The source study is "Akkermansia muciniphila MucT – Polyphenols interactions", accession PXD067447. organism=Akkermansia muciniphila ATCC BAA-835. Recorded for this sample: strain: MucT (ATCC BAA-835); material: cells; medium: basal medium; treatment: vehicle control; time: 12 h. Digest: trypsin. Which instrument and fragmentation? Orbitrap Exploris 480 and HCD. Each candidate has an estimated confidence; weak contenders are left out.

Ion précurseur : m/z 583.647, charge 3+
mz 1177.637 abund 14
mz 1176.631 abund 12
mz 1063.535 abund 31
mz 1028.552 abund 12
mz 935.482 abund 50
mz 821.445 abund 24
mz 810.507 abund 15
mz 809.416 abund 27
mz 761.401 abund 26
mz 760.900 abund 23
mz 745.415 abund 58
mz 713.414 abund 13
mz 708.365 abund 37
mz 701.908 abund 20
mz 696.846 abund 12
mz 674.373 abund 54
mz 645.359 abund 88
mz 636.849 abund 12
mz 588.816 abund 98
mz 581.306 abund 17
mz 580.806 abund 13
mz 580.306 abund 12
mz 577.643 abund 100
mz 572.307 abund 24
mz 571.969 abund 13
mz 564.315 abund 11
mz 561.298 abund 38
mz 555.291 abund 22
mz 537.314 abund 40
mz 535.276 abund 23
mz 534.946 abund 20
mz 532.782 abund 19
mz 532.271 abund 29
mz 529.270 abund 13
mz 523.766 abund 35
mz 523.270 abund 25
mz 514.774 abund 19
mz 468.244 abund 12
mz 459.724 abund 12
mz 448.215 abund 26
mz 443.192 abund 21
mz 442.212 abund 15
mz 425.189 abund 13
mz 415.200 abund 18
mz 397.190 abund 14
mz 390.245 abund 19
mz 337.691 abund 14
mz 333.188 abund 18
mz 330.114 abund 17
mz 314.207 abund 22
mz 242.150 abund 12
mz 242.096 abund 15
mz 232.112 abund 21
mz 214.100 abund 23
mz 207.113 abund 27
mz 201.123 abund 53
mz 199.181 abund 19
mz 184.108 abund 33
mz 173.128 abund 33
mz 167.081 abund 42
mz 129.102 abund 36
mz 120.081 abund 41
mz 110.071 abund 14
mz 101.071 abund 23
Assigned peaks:
* 577.643 = precursor-18^3+
* 588.816 = y9^2+
* 645.359 = y10^2+
* 745.415 = y12^2+
* 674.373 = y5
* 201.123 = internal-SL
* 935.482 = y7
* 120.081 = imm(F)
* 537.314 = y4
* 129.102 = y1-18
* 523.766 = y8-17^2+
* 173.128 = internal-SL-28
* 1063.535 = y8
* 532.271 = y8^2+
* 523.270 = y8-18^2+
* 821.445 = y6
* 101.071 = a1
* 555.291 = b5-18
* 314.207 = internal-SLL
* 232.112 = a2
* 443.192 = b4-17
* 701.908 = y11^2+
* 390.245 = y3
* 581.306 = y9-17^2+ 2nd isotope
* 330.114 = b3-17
* 242.096 = b2-18
* 442.212 = b4-18
* 110.071 = imm(H)
* 1177.637 = y9 isotope
* 337.691 = y5^2+
* 580.806 = y9-17^2+ isotope
* 459.724 = y7-17^2+
* 468.244 = y7^2+
* 636.849 = y10-17^2+
* 1176.631 = y9
* 580.306 = y9-17^2+
* 242.150 = internal-LQ
First choice: QMSLLLQNFHFSRK
Match probability: 99%
Alternative assignments: n/a
PTMs: none; Chemical formula: C79H125N23O20S; Theoretical neutral mass: 1747.9192 Da; Explained intensity: 66%; Protein: Carboxyl-terminal protease (Amuc_1631, B2UM07); Neutral mass: 1747.919 Da
Probable second peptide in the scan: DLKDKGPWTFIDASR [z=3] - y3 333.188, y4 448.215, y5 561.298, y6 708.365, y7 809.416